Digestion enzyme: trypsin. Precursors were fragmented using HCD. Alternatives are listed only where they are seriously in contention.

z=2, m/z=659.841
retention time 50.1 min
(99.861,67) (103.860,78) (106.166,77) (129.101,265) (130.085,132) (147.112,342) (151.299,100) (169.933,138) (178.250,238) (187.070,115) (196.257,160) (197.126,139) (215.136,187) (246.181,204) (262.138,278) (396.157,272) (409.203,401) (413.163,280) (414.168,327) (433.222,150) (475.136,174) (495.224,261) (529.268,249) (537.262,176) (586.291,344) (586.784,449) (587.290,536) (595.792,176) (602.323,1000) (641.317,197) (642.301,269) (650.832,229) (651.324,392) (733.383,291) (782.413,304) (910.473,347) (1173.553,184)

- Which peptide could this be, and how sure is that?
  DGRKEPVQFDK
Reliability: 99%

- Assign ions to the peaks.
  y10²⁺ = 602.32; b10²⁺ iso1 = 587.29; b10²⁺ = 586.78; y3 = 409.20; p-NH3²⁺ = 651.32; b8 = 910.47; b5 = 586.29; y1 = 147.11; b7 = 782.41; y6 = 733.38; y2 = 262.14; y1-H2O = 129.10; b9²⁺ = 529.27; p-H2O²⁺ = 650.83; y4 = 537.26; int PV = 197.13; y1-NH3 = 130.09